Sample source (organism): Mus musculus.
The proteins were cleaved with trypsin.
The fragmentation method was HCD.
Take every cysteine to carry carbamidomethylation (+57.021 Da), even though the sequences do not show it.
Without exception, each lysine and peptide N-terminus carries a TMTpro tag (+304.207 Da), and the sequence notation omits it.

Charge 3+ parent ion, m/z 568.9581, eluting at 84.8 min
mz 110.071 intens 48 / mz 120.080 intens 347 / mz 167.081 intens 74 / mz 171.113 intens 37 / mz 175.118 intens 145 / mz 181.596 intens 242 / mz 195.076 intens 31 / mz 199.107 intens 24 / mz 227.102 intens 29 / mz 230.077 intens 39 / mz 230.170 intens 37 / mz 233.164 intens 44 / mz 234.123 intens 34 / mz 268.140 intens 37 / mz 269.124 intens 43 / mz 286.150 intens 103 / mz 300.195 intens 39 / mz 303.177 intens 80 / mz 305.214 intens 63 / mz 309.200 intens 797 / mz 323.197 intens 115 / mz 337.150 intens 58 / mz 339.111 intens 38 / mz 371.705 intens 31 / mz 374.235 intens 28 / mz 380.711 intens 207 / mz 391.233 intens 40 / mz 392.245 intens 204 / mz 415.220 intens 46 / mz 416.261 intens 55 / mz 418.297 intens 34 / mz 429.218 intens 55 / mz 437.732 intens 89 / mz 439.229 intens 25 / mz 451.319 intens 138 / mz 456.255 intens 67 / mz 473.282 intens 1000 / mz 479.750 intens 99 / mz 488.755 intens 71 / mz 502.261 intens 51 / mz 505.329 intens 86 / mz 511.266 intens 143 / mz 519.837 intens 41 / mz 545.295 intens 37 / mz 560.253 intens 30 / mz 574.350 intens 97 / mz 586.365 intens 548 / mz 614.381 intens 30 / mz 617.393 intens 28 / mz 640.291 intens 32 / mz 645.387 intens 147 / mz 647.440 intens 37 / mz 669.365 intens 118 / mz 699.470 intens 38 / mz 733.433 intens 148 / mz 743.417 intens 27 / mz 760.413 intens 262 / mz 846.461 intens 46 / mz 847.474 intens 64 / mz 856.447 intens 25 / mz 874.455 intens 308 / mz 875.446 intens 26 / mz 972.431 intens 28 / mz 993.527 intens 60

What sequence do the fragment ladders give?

Precursor: m/z 568.9581; charge: 3+; neutral mass: 1703.852 Da.

y ladder (C-terminus first), start = water + proton (19.018):
y1 175.118: +156.100 = R
y2 303.177: +128.059 = Q
y3 416.261: +113.084 = L/I
y4 473.282: +57.021 = G
y5 586.365: +113.083 = L/I
y6 733.433: +147.068 = F
y7 847.474: +114.041 = N
From: last y ion; to: whole peptide (MH+); difference: 857.39 = a gap, not read here

b series read N-terminus first; origin at a proton (1.007):
b1 392.245: +391.238 = S with the terminal +304.21
b2 505.329: +113.084 = L/I
b(n) 972.431: +467.102 = a gap, not read here

b 505.329 plus y 847.474 differs from the neutral mass plus two protons by 353.06 = a gap, not read here

Combined: SL<353.06>NFLGLQR. These steps give only the mass of each gap. L = Leu or Ile.

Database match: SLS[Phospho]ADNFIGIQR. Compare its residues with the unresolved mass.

353.06 = S[Phospho]AD (calculated 353.062)
Peptide mass: 1703.857 Da (calculated).

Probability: 0.99
Fragment ions: [(175.118, "y(1)"), (303.177, "y(2)"), (416.261, "y(3)"), (473.282, "y(4)"), (586.365, "y(5)"), (733.433, "y(6)"), (847.474, "y(7)"), (392.245, "b(1)"), (505.329, "b(2)"), (972.431, "b(6)"), (286.150, "y(2)-NH3"), (456.255, "y(4)-NH3"), (574.350, "b(3)-H3PO4"), (645.387, "b(4)-H3PO4"), (760.413, "b(5)-H3PO4"), (874.455, "b(6)-H3PO4"), (171.113, "internal IG"), (230.077, "internal DN"), (120.080, "imm F"), (305.214, "cleaved tag")]